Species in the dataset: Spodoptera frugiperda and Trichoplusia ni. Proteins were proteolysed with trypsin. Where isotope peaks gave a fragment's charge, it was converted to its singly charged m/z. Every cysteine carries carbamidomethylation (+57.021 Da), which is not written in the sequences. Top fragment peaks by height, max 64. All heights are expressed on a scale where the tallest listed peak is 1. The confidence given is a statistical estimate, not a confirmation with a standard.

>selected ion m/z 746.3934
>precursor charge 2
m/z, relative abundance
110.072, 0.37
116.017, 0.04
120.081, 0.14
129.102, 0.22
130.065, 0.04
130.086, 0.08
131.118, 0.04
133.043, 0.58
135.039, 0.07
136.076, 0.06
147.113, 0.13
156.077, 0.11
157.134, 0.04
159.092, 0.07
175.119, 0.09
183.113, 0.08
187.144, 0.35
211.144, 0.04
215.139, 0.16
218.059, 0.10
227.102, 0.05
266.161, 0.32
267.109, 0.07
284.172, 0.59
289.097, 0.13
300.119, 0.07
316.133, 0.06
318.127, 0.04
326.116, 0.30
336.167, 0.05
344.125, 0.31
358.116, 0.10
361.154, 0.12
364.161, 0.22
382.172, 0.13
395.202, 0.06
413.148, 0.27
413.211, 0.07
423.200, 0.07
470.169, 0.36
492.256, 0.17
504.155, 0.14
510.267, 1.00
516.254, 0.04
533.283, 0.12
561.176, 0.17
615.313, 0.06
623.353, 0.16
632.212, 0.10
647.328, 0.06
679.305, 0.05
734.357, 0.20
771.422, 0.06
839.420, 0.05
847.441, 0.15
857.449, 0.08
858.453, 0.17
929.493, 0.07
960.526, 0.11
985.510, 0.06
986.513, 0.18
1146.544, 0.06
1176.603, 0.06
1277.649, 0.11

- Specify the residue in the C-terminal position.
  Arginine, symbol R.

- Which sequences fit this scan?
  {"TITSELLSNPNFR": "confident"}

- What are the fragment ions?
  175.119: y(1), 533.283: y(4), 647.328: y(5), 734.357: y(6), 847.441: y(7), 960.526: y(8), 1176.603: y(10), 1277.649: y(11), 215.139: b(2), 516.254: y(4)-NH3, 187.144: a(2), 120.081: immonium F

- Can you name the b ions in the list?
  b2.

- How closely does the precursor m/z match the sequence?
  The m/z should be 746.3937 in theory, so the error is -0.4 ppm.